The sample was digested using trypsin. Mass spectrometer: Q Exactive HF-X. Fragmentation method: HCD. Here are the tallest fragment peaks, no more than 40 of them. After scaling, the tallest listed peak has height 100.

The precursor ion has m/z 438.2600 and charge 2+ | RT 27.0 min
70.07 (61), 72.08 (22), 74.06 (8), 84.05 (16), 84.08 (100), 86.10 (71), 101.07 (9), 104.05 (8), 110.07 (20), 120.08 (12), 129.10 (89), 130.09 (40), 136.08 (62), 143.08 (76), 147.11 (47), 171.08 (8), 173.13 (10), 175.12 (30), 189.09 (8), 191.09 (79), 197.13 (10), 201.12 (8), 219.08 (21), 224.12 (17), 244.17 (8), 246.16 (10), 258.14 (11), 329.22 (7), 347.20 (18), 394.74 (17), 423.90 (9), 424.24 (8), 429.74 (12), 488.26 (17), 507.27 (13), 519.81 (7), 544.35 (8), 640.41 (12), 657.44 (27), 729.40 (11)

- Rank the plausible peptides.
  SMLRLQK
Probability correct: 0.99

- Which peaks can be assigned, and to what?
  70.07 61 unknown
72.08 22 unknown
74.06 8 unknown
84.05 16 imm(Q-NH3)
84.08 100 imm(K-NH3)
86.10 71 imm(L/I)
101.07 9 imm(Q)
104.05 8 imm(M)
110.07 20 unknown
120.08 12 unknown
129.10 89 y1-H2O
130.09 40 y1-NH3
136.08 62 unknown
143.08 76 unknown
147.11 47 y1
171.08 8 unknown
173.13 10 unknown
175.12 30 unknown
189.09 8 unknown
191.09 79 a2
197.13 10 unknown
201.12 8 unknown
219.08 21 b2
224.12 17 unknown
244.17 8 unknown
246.16 10 unknown
258.14 11 y2-NH3
329.22 7 y5++
347.20 18 unknown
394.74 17 y6++
423.90 9 unknown
424.24 8 unknown
429.74 12 p-NH3++
488.26 17 b4
507.27 13 unknown
519.81 7 unknown
544.35 8 y4
640.41 12 y5-NH3
657.44 27 y5
729.40 11 b6